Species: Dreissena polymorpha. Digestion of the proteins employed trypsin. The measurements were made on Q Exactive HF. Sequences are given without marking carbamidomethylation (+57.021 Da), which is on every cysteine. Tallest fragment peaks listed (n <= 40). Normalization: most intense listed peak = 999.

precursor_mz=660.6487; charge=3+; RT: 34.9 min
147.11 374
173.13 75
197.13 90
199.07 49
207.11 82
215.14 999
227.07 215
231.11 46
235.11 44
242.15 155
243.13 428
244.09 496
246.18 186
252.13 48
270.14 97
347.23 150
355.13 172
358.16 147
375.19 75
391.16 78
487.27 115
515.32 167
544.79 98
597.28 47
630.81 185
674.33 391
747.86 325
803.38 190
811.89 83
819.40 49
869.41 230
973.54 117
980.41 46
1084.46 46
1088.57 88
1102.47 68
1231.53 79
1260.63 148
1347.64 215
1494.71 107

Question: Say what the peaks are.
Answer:
147.11  y1 +K
246.18  y2 +V
347.23  y3 +T
515.32  y5 +PA
973.54  y9
487.27  y9^2+
1088.57  y10 +D
544.79  y10^2+
1260.63  y12 +GD
630.81  y12^2+
1347.64  y13 +S
674.33  y13^2+
1494.71  y14 +F
747.86  y14^2+
811.89  y15^2+ +Q
869.41  y16^2+ +D
243.13  b2 +LE
358.16  b3 +D
803.38  y15-NH3^2+
215.14  a2
207.11  internal FS-CO
235.11  internal FS
244.09  internal DQ
252.13  internal PAT-H2O
270.14  internal PAT
391.16  internal DQF

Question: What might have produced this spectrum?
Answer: LEDQFSGDDSSRQPATVK, 99%